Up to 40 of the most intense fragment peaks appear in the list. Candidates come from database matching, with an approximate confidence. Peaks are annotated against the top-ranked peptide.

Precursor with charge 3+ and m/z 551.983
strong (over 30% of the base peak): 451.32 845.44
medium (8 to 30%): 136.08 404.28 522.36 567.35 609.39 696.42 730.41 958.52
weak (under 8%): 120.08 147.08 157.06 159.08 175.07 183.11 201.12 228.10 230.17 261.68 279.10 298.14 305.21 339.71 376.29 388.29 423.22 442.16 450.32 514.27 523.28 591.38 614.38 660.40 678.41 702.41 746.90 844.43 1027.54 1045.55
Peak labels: 451.32 (y1+), 522.36 (y2+), 261.68 (y2++), 609.39 (y3+), 696.42 (y4+), 404.28 (b1+), 567.35 (b2+), 730.41 (b3+), 845.44 (b4+), 958.52 (b5+), 1045.55 (b6+), 591.38 (y3-H2O+), 678.41 (y4-H2O+), 339.71 (y4-H2O++), 1027.54 (b6-H2O+), 376.29 (a1+), 702.41 (a3+), 147.08 (int. SS-CO), 157.06 (int. SS-H2O), 159.08 (int. SA), 175.07 (int. SS), 183.11 (int. IS-H2O), 201.12 (int. IS), 279.10 (int. YD), 442.16 (int. YYD), 136.08 (immonium Y), 305.21 (whole tag)
Suggested sequence: (+304.21)-VYYDISSAK(+304.21) (confident, 99%)
Calculated monoisotopic mass: 1652.9271 Da
Matched intensity: 91%
Bonds covered: 8 of 8
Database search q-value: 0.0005
Organism: Mus musculus
Measured neutral mass: 1652.927 Da
Order taken from the database: none

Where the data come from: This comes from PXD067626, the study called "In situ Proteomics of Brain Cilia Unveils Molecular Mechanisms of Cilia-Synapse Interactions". The biological material was derived from Mus musculus. Conditions of this sample: extract: streptavidin-enriched biotinylated proteins; fraction: fraction 8. Enzyme used for proteolysis: trypsin. The fragmentation method was HCD.